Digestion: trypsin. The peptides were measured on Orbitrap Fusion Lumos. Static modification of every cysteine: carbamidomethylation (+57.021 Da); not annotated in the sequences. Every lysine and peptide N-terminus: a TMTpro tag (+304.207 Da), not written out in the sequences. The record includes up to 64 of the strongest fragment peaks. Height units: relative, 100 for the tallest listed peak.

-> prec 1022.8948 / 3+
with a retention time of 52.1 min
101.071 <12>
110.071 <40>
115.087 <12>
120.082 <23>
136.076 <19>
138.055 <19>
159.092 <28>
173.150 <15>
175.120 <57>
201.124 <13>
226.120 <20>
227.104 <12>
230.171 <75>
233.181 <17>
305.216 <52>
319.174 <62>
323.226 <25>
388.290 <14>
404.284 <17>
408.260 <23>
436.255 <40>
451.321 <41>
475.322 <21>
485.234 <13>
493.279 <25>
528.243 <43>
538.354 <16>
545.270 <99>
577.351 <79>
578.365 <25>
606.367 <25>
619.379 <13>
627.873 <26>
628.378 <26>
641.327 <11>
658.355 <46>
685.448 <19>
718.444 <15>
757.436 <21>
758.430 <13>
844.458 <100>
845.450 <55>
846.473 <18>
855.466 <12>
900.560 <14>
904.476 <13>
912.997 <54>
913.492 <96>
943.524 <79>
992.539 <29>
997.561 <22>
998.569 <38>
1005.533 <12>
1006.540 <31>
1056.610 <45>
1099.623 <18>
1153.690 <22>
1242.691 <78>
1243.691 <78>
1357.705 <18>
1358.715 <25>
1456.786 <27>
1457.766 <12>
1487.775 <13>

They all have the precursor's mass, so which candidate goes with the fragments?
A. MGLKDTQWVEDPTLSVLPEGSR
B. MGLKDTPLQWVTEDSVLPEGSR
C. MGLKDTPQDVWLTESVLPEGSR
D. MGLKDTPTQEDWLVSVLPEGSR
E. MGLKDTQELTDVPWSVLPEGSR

MGLKDTPTQEDWLVSVLPEGSR, labeled D. The number of matched b and y ions is 11 for A, 11 for B, 11 for C, 17 for D and 11 for E.

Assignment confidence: high, 99%
Matched peaks: 101.071 = Imm-Q | 159.092 = Imm-W | 175.120 = y1 | 227.104 = int PE | 305.216 = whole tag | 319.174 = y3 | 408.260 = a1 | 436.255 = b1 | 493.279 = b2 | 528.243 = y5-NH3 | 545.270 = y5 | 577.351 = b5++ | 578.365 = a3 | 606.367 = b3 | 627.873 = b6++ | 628.378 = b6++ isotope | 641.327 = y6-NH3 | 658.355 = y6 | 718.444 = int GLKD | 844.458 = y8 | 846.473 = b10-H2O++ | 855.466 = b10++ | 904.476 = b11-NH3++ | 912.997 = b11++ | 913.492 = b11++ isotope | 943.524 = y9 | 1056.610 = y10 | 1153.690 = b5 | 1242.691 = y11 | 1243.691 = y11 isotope | 1357.705 = y12 | 1358.715 = y12 isotope